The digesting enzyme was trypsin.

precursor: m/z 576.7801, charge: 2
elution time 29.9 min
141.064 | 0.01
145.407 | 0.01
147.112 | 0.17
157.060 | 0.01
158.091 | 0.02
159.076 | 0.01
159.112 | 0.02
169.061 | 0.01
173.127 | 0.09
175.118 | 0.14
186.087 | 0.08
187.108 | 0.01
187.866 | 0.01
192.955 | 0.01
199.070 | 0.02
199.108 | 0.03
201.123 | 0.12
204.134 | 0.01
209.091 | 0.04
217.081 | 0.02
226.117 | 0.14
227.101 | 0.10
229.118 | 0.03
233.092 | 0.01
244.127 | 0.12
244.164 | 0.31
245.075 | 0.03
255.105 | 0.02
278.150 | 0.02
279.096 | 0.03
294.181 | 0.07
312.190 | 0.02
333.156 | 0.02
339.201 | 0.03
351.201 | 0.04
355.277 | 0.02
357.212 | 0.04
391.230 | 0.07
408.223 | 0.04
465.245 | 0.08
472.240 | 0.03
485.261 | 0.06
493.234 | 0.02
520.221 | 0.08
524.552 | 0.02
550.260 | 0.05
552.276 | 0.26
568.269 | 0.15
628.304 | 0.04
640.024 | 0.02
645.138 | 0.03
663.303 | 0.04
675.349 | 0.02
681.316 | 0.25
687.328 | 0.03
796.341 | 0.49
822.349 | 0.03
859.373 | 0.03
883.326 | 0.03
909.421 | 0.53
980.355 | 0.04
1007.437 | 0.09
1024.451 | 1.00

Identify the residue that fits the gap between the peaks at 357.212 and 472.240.
The match is aspartate (D): gap 115.028, residue mass 115.027.

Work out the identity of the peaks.
147.11 y1 +K
294.18 y2 +F
351.20 y3 +G
408.22 y4 +G
465.25 y5 +G
552.28 y6 +S
681.32 y7 +E
796.34 y8 +D
909.42 y9 +I
1024.45 y10 +D
244.13 b2 +KD
357.21 b3 +I
472.24 b4 +D
859.37 b9
663.30 y7-18
1007.44 y10-17
226.12 b2-18
227.10 b2-17
339.20 b3-18
568.27 prec-17^2
199.07 internal-ES-18
201.12 internal-DI-28
217.08 internal-ES
229.12 internal-DI
245.08 internal-DE

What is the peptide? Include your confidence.
KDIDESGGGFK [secure, 99%]